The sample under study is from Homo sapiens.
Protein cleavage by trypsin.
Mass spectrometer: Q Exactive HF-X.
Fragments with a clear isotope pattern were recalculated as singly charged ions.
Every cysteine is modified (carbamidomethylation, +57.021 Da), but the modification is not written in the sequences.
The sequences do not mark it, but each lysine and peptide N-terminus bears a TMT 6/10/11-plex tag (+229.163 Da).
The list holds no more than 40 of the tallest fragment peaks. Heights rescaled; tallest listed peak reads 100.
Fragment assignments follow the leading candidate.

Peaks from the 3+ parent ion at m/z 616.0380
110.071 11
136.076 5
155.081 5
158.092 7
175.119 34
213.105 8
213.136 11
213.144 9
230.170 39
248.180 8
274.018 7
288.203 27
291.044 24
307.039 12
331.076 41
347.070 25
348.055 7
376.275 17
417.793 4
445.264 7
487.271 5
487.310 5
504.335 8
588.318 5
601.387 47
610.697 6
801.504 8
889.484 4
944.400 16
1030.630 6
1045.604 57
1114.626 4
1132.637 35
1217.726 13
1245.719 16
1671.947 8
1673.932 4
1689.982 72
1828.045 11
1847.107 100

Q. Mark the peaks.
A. 376.28 [y1]; 504.34 [y2]; 601.39 [y3]; 801.50 [y5]; 1045.60 [b5]; 1132.64 [b6]; 1245.72 [b7]; 487.31 [y2-NH3]; 1114.63 [b6-H2O]; 1217.73 [a7]; 230.17 [tag ion]

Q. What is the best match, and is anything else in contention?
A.
1) QKSQDSLPQK | 99%

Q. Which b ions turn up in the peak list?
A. b5, b6 and b7.